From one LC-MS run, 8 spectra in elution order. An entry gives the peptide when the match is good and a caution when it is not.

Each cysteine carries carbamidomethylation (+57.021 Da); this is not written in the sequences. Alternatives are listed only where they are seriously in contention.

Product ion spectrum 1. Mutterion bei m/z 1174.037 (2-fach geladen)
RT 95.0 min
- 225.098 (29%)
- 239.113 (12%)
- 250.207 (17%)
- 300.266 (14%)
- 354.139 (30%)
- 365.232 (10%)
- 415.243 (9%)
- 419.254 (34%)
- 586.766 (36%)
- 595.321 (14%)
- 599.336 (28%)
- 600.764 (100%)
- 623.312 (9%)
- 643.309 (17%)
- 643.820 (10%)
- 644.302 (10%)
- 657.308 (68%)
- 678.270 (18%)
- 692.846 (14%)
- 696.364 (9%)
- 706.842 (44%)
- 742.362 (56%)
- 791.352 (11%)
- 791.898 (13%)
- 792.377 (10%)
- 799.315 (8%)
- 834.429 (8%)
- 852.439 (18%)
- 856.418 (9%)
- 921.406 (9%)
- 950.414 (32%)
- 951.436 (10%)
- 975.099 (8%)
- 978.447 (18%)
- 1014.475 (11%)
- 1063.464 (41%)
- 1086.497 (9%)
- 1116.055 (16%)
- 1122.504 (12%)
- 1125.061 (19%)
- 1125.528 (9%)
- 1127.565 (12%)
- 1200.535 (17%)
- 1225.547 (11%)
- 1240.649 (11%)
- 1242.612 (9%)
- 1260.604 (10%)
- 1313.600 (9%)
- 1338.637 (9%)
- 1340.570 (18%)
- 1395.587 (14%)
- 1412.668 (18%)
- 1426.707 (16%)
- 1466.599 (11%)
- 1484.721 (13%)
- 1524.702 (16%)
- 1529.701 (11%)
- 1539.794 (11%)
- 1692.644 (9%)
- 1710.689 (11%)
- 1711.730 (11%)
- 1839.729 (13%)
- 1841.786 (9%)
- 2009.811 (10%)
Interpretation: STGSVDYLALDFQPSS(+79.97)PSPHR(+6.02)
Assignment confidence: likely, 75%
Also possible: STGSVDYLALDFQPS(+79.97)SPSPHR(+6.02) (long shot, 15%)
Too few site-determining ions to place the modification firmly.
Species: Homo sapiens
Explained peaks (first sequence):
y3: 415.243
y5: 599.336
y8-H3PO4: 852.439
y8: 950.414
p-H3PO4^2: 1125.061
y10-H3PO4: 1127.565
y10: 1225.547
y11-H3PO4: 1242.612
y11: 1340.570
y13-H3PO4: 1426.707
y13: 1524.702
y14-H3PO4: 1539.794

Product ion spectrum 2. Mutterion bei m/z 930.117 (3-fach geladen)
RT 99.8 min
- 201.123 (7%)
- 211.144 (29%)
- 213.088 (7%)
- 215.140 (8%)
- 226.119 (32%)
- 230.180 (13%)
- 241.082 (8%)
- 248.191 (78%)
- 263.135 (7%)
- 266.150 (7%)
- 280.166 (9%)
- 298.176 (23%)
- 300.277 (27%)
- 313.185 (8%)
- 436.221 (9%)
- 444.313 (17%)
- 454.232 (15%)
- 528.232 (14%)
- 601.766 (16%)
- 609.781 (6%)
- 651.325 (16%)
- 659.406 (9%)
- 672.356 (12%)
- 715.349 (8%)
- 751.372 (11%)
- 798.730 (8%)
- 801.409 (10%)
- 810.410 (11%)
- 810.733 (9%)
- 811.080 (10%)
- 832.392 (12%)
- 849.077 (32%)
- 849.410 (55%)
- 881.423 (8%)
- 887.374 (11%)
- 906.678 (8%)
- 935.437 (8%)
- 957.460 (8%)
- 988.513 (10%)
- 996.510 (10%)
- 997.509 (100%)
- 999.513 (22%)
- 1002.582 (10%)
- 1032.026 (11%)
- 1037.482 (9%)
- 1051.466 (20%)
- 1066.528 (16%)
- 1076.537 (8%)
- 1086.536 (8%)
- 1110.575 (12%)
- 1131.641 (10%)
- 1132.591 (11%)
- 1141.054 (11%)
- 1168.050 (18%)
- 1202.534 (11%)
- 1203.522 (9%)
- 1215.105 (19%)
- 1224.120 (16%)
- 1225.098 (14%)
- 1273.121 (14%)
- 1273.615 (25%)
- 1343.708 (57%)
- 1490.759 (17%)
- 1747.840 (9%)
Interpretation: GSVPLSSS(+79.97)PPATHFPDETEITNPVPK(+4.03)
Assignment confidence: likely, 80%
Also possible: GSVPLSSSPPAT(+79.97)HFPDETEITNPVPK(+4.03) (long shot, 5%)
Too few site-determining ions to place the modification firmly.
Species: Homo sapiens
Explained peaks (first sequence):
b3-H2O: 226.119
y2-H2O: 230.180
y2: 248.191
internal PPA: 266.150
internal PLS-H2O: 280.166
internal PLS: 298.176
y4: 444.313
internal PPATHF: 651.325
y6: 659.406
y12^2: 672.356
y23^3: 849.077
y23^3+i: 849.410
y18-H2O^2: 988.513
y18^2: 997.509
y9: 1002.582
y19-H3PO4^2: 1032.026
y21^2: 1168.050
y23-H3PO4^2: 1224.120
y23^2: 1273.121
y23^2+i: 1273.615
y12: 1343.708

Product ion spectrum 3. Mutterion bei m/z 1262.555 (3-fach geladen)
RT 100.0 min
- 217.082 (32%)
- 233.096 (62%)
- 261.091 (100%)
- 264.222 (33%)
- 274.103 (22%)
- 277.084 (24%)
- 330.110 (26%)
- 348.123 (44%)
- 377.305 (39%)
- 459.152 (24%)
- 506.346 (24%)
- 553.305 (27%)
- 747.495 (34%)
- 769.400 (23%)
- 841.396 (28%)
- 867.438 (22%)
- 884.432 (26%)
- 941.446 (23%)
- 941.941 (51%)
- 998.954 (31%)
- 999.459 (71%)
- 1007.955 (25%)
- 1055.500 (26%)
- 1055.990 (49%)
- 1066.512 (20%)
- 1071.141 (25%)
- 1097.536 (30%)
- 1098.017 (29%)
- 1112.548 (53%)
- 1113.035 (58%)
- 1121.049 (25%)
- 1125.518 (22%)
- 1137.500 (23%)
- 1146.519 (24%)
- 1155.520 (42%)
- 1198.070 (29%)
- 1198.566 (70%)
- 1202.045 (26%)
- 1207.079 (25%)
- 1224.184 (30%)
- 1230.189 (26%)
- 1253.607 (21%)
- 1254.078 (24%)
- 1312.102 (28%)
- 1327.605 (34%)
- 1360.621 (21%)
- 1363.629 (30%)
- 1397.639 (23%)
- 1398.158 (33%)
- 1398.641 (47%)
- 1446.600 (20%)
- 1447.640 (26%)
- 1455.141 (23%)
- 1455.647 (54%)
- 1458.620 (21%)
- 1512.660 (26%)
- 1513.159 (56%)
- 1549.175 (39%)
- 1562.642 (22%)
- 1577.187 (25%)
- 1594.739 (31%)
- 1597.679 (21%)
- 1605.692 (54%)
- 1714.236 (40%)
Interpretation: IEEAPEATPQPSQPGPSS(+79.97)PISLS(+79.97)AEEENAEGEVSR(+6.02)
Assignment confidence: long shot, 35%
Also possible: IEEAPEATPQPSQPGPS(+79.97)SPISLS(+79.97)AEEENAEGEVSR(+6.02) (long shot, 10%); IEEAPEATPQPSQPGPSS(+79.97)PIS(+79.97)LSAEEENAEGEVSR(+6.02) (long shot, 10%)
Too few site-determining ions to place the modification firmly.
Explained peaks (first sequence):
y5: 553.305
b8: 841.396
y8: 867.438
b10: 1066.512
y10: 1125.518
b11-NH3: 1146.519
y22-H3PO4^2: 1155.520
b13-H2O: 1360.621
y15-H3PO4: 1594.739
y14: 1605.692

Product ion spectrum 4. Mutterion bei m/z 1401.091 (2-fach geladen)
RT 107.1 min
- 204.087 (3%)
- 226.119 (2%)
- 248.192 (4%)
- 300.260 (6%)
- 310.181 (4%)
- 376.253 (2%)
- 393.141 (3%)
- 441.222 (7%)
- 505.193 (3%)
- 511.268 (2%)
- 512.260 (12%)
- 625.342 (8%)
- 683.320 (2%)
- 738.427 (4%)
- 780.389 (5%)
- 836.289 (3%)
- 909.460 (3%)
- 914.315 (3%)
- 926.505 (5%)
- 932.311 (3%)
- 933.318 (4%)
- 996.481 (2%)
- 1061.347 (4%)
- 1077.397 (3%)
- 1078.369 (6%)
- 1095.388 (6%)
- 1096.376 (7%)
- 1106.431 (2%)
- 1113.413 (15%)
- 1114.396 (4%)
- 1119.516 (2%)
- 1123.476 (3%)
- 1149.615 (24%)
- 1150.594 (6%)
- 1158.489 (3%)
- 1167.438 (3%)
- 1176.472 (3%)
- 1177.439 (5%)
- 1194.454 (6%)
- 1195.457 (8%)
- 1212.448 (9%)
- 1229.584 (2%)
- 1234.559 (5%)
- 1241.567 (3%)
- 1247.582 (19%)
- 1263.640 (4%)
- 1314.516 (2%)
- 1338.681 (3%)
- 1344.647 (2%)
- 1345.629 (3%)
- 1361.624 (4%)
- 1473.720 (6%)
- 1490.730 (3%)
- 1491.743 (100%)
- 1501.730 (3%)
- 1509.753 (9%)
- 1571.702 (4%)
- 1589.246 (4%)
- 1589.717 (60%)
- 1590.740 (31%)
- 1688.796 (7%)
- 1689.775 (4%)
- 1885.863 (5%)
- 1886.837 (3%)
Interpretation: SDSTNSEDNYVPMNPGS(+79.97)STLLAMER(+6.02)
Assignment confidence: very likely, 95%
Also possible: none
Theoretical neutral mass: 2800.1664 Da; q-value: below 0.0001; Species: Homo sapiens
Explained peaks:
y2: 310.181
internal DNY: 393.141
y3: 441.222
b5: 505.193
y4: 512.260
y5: 625.342
y6: 738.427
b8: 836.289
y8: 926.505
b9-H2O: 932.311
b9-NH3: 933.318
b10-H2O: 1095.388
b10-NH3: 1096.376
y11-H3PO4: 1149.615
b11-H2O: 1194.454
b11-H2O+i: 1195.457
b11: 1212.448
y11-H2O: 1229.584
y11: 1247.582
y12-H3PO4: 1263.640
y12: 1361.624
y14-H3PO4: 1491.743
y14-H2O: 1571.702
y14: 1589.717
y15: 1688.796

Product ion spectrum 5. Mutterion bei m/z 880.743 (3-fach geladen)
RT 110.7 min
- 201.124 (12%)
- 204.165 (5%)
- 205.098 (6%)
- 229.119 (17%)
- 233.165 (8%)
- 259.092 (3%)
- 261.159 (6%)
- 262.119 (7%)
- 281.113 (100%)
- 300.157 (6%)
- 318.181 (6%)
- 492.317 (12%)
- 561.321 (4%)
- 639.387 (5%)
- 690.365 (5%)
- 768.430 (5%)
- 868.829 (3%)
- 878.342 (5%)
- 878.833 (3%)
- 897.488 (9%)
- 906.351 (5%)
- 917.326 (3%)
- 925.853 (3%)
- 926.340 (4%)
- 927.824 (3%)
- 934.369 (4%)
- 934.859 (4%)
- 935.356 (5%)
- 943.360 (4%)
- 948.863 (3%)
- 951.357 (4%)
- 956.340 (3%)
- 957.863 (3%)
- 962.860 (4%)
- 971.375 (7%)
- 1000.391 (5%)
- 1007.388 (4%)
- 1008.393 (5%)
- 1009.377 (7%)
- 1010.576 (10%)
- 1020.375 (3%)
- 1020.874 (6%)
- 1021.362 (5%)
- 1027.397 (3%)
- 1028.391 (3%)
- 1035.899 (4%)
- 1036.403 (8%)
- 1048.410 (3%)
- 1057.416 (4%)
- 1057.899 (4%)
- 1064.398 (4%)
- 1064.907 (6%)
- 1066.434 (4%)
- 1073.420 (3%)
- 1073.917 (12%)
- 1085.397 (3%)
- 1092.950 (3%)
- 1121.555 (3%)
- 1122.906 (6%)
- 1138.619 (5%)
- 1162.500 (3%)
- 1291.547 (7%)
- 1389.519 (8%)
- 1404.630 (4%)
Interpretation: K(+4.03)ELSEES(+79.97)EDEELQLEEFPMLK(+4.03)
Assignment confidence: toss-up, 45%
Also possible: K(+4.03)ELS(+79.97)EESEDEELQLEEFPMLK(+4.03) (toss-up, 45%)
Too few site-determining ions to place the modification firmly.
Species: Homo sapiens
Explained peaks (first sequence):
y4: 492.317
y5: 639.387
y6: 768.430
y9: 1138.619
b10-H3PO4: 1162.500
b11-H3PO4: 1291.547
b11: 1389.519
b12-H3PO4: 1404.630

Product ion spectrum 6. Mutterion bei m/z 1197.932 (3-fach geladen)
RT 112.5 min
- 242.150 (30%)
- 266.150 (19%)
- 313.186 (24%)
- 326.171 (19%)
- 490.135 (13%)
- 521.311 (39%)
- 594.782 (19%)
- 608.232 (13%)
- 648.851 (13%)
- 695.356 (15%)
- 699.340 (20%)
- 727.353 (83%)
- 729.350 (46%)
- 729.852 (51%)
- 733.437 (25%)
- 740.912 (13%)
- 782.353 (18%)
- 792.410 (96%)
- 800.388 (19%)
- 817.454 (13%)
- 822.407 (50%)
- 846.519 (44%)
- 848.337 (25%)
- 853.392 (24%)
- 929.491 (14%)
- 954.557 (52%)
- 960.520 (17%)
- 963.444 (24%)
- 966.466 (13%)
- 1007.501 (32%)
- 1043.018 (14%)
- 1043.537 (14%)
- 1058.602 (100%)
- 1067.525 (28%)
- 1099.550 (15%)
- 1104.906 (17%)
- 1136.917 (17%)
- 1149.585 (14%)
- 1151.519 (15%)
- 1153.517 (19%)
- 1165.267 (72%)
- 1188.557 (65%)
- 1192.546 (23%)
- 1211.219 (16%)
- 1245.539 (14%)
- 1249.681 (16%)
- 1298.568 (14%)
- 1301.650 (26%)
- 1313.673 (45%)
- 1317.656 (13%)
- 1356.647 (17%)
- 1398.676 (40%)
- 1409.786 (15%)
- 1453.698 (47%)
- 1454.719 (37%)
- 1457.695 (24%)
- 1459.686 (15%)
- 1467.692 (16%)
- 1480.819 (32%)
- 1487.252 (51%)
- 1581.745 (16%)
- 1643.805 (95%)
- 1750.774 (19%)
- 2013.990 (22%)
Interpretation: LS(+79.97)PVAAPHEEGLLLAPSSVPSGTPFQHPPWGSSR(+6.02)
Assignment confidence: very likely, 90%
Also possible: none
Theoretical neutral mass: 3590.7655 Da; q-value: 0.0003; Species: Homo sapiens
Explained peaks:
internal VAA: 242.150
b6-H3PO4: 521.311
b13-H3PO4^2: 648.851
y6: 695.356
b15-H3PO4^2: 740.912
y7: 792.410
y15^2: 822.407
b8: 853.392
y19^2: 1007.501
y20^2: 1043.018
y21^2: 1099.550
p-H3PO4^3: 1165.267
y11: 1301.650
b14-H3PO4: 1409.786
b15-H3PO4: 1480.819
y28^2: 1487.252
y15: 1643.805
y19: 2013.990

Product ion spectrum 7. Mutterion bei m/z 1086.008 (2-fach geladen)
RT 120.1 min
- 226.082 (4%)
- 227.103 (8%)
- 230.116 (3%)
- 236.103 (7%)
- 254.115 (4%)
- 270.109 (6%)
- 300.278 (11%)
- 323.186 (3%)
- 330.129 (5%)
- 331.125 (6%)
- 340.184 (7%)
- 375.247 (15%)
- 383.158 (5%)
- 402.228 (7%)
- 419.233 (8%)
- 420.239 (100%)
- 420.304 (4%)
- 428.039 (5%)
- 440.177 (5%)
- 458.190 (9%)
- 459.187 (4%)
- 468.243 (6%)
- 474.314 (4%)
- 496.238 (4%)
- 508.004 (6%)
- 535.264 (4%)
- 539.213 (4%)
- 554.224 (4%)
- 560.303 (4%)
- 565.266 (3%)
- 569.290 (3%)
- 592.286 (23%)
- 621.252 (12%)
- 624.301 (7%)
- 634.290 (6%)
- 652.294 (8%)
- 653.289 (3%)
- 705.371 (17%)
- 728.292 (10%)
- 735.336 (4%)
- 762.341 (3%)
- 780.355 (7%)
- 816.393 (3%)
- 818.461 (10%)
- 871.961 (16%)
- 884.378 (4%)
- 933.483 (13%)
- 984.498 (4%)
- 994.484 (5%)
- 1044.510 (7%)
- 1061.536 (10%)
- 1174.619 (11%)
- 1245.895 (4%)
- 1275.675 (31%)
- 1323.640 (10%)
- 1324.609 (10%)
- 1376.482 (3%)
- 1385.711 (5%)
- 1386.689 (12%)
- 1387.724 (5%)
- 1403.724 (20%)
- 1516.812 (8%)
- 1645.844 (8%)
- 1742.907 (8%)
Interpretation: SSSS(+79.97)PELQTLQDILGDPGDK(+4.03)
Assignment confidence: toss-up, 50%
Also possible: SSS(+79.97)SPELQTLQDILGDPGDK(+4.03) (long shot, 20%); SS(+79.97)SSPELQTLQDILGDPGDK(+4.03) (long shot, 15%); S(+79.97)SSSPELQTLQDILGDPGDK(+4.03) (long shot, 10%)
Too few site-determining ions to place the modification firmly.
Species: Homo sapiens
Explained peaks (first sequence):
internal PE: 227.103
internal GDP: 270.109
y3: 323.186
b4-H3PO4: 331.125
internal PEL: 340.184
y4-H2O: 402.228
y4: 420.239
internal PELQ: 468.243
y5: 535.264
internal PELQT: 569.290
y6: 592.286
y7: 705.371
y8: 818.461
y16^2: 871.961
y9: 933.483
y10-NH3: 1044.510
y10: 1061.536
y11: 1174.619
y12: 1275.675
y13-H2O: 1385.711
y13-NH3: 1386.689
y13: 1403.724
y14: 1516.812
y15: 1645.844
y16: 1742.907

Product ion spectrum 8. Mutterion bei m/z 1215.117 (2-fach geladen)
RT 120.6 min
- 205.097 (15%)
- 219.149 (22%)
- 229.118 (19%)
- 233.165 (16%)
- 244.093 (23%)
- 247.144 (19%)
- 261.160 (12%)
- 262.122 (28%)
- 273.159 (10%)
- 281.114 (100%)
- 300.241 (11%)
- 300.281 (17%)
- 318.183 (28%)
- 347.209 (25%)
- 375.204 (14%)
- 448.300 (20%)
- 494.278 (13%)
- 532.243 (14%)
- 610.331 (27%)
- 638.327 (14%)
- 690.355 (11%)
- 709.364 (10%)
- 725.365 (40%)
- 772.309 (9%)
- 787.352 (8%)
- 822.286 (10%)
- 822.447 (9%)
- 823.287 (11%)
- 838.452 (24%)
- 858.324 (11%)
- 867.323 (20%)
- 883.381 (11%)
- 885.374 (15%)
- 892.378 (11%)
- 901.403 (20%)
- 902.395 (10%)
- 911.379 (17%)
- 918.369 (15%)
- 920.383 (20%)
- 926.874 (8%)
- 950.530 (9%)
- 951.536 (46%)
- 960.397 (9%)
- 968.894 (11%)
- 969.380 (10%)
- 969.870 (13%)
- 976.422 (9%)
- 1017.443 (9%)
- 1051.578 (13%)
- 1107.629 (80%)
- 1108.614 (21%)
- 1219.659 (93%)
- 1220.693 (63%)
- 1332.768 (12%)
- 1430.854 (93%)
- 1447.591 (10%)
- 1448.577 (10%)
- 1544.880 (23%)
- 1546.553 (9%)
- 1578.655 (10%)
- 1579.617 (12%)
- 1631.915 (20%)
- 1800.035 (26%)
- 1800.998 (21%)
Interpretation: VTTM(+15.99)T(+79.97)PASNPIIGVLLSTQNNR(+6.02)
Assignment confidence: likely, 65%
Also possible: VTT(+79.97)M(+15.99)TPASNPIIGVLLSTQNNR(+6.02) (long shot, 10%); VT(+79.97)TM(+15.99)TPASNPIIGVLLSTQNNR(+6.02) (long shot, 10%)
Too few site-determining ions to place the modification firmly.
Species: Homo sapiens
Explained peaks (first sequence):
b5-H3PO4: 532.243
y5: 638.327
y6: 725.365
b8-H3PO4: 787.352
y7: 838.452
b8-H2O: 867.323
b9-H3PO4: 901.403
y8: 951.536
y10: 1107.629
y11: 1220.693
y13: 1430.854
y14: 1544.880
y15: 1631.915
y17: 1800.035

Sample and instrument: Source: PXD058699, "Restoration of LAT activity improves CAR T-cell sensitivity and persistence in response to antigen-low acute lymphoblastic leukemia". Species sampled: Homo sapiens. Recorded for this sample: strain: Jurkat (CD22BBz CAR clone) co-incubated with NALM6; material: cells; time: 15 min co-incubation; extract: phosphopeptides (TiO2 and Fe-NTA enrichment); fraction: high pH fraction 5. Digestion protease: trypsin. Tandem mass spectra were obtained on Q Exactive HF-X by means of HCD fragmentation.